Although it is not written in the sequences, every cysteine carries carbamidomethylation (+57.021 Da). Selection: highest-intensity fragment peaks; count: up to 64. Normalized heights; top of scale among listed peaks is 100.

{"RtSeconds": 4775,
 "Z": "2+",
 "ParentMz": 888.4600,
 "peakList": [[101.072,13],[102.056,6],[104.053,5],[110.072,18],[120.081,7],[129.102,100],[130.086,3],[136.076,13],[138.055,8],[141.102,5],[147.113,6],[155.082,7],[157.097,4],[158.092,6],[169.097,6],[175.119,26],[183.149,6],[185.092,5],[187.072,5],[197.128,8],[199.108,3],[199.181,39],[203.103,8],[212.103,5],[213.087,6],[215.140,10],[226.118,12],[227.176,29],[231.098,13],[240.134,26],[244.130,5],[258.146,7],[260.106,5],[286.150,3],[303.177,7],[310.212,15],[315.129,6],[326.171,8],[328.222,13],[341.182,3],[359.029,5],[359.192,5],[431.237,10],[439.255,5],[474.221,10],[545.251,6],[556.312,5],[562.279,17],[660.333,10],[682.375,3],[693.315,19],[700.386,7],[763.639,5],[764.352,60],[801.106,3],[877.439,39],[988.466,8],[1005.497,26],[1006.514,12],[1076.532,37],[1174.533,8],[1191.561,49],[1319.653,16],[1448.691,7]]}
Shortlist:
* LLTEKDAQIAMMQQR | 0.99
Modified residues: none
Chemical formula: C74H130N22O24S2
Matched intensity: 71%
Cleavages seen: 13 of 14
Source protein: Nuclear mitotic apparatus protein 1 (NUMA1, Q14980)
Position in protein: 243-257
Neutral mass: 1774.905 Da
Ions assigned: [(175.12, "y1"), (303.18, "y2"), (431.24, "y3"), (562.28, "y4"), (693.32, "y5"), (764.35, "y6"), (877.44, "y7"), (1005.50, "y8"), (1076.53, "y9"), (1191.56, "y10"), (1319.65, "y11"), (660.33, "y11(2+)"), (1448.69, "y12"), (227.18, "b2"), (328.22, "b3"), (700.39, "b6"), (158.09, "y1-17"), (286.15, "y2-17"), (545.25, "y4-17"), (988.47, "y8-17"), (1174.53, "y10-17"), (310.21, "b3-18"), (439.26, "b4-18"), (682.38, "b6-18"), (199.18, "a2"), (187.07, "int(DA)"), (197.13, "int(LT-18)"), (203.10, "int(TE-28)"), (213.09, "int(TE-18)"), (215.14, "int(LT)"), (231.10, "int(TE)"), (240.13, "int(EK-18)"), (244.13, "int(KD)"), (258.15, "int(EK)"), (260.11, "int(MQ)"), (315.13, "int(DAQ)"), (341.18, "int(TEK-18)"), (359.19, "int(TEK)"), (474.22, "int(TEKD)"), (101.07, "imm. Q"), (102.06, "imm. E"), (104.05, "imm. M")]

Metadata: In terms of species, the sample is from Homo sapiens. Recorded for this sample: material: peripheral blood mononuclear cells; treatment: inflammatory stimulation plus dexamethasone; extract: nuclear proteins; method: Q Exactive LC-MS/MS. Peptides were generated by digestion with trypsin. Fragmentation = HCD.